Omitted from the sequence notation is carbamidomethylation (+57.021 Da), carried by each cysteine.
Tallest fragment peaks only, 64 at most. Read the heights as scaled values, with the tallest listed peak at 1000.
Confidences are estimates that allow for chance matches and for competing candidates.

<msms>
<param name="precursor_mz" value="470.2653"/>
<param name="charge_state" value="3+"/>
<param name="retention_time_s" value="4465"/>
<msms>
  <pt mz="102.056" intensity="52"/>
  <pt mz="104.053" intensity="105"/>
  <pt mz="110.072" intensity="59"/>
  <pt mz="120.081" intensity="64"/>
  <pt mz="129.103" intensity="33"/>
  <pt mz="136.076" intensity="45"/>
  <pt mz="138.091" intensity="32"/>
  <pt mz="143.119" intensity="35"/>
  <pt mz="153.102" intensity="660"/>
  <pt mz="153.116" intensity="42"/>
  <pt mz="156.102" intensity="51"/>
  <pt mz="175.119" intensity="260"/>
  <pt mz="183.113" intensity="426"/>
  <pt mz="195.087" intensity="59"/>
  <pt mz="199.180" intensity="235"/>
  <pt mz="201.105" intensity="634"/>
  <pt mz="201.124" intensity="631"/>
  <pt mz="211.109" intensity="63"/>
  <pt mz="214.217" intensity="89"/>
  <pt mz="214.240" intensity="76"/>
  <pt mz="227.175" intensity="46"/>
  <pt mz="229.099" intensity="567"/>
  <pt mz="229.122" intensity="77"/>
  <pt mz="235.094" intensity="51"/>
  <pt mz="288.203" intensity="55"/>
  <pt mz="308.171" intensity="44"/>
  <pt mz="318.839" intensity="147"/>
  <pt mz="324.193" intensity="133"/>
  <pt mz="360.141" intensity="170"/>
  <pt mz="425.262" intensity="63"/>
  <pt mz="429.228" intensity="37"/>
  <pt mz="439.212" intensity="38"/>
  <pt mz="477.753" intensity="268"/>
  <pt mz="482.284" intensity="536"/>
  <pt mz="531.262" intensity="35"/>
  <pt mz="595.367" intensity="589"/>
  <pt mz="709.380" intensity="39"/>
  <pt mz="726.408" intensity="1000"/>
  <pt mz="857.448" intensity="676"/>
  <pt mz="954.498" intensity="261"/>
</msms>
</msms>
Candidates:
#1 EVLLPMMLGHIR, 99%
PTMs: none; Formula: C63H109N17O15S2; Mass error: +0.7 ppm
Labelled peaks:
  102.056 a1
  104.053 immonium M
  110.072 immonium H
  175.119 y1
  195.087 internal GH
  199.180 internal LL-CO
  201.105 internal PM-CO
  201.124 a2
  211.109 b2-H2O
  227.175 internal LL
  229.099 internal PM
  288.203 y2
  308.171 internal LGH
  324.193 b3-H2O
  360.141 internal PMM
  425.262 y3
  429.228 y7++
  439.212 internal MLGH
  477.753 y8++
  482.284 y4
  595.367 y5
  709.380 y6-NH3
  726.408 y6
  857.448 y7
  954.498 y8

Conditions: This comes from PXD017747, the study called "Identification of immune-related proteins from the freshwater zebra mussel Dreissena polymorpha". The sample was prepared from Dreissena polymorpha. Peptides were produced with trypsin as the protease. The data come from Q Exactive HF.